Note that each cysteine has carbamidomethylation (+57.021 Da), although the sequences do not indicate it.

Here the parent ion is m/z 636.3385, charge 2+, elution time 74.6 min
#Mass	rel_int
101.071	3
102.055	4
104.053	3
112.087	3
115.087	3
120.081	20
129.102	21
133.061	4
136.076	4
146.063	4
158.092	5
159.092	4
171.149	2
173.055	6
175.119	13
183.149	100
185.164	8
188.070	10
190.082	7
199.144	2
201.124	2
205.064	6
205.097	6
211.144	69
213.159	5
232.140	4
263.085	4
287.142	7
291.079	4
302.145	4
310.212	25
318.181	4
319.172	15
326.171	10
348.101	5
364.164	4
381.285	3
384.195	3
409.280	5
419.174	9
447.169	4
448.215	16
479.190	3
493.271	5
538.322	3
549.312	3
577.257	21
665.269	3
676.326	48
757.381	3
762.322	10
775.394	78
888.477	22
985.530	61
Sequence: [Acetyl]-MIPIVVEESGR - 0.99
Calculated monoisotopic mass: 1270.6591 Da; Bond coverage: 9 of 10; Taxon: Synechococcus elongatus; Neutral mass: 1270.662 Da
Interpreted peaks: 175.119 (y1 +R); 232.140 (y2 +G); 319.172 (y3 +S); 448.215 (y4 +E); 577.257 (y5 +E); 676.326 (y6 +V); 775.394 (y7 +V); 888.477 (y8 +I); 985.530 (y9 +P); 493.271 (y9^2+); 287.142 (b2 +[Acetyl]-MI); 384.195 (b3 +P); 158.092 (y1-17); 302.145 (y3-17); 757.381 (y7-18); 146.063 (a1); 171.149 (internal VV-28); 183.149 (internal IP-28); 185.164 (internal IV-28); 199.144 (internal VV); 211.144 (internal IP); 213.159 (internal IV); 310.212 (internal PIV); 409.280 (internal PIVV); 538.322 (internal PIVVE); 102.055 (E immonium); 104.053 (M immonium); 112.087 (R-17 immonium)

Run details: organism=Synechococcus elongatus PCC 7942 = FACHB-805. The study examines how thylakoid membranes and photosynthetic complexes are formed in the cyanobacterium Synechococcus elongatus PCC 7942. Thylakoid biogenesis was modulated by light: cultures were grown 14 days under growth light or high light, then the high-light culture was moved to low light for 5 days. Thylakoid membrane proteomes were compared across these stages by label-free quantification. Recorded for this sample: strain: PCC 7942; material: isolated thylakoid membranes; genotype: wild type; medium: BG11; treatment: growth light (40 µmol photons m-2 s-1); time: 14 days. The peptides result from digestion with trypsin. Spectra were acquired on Q Exactive.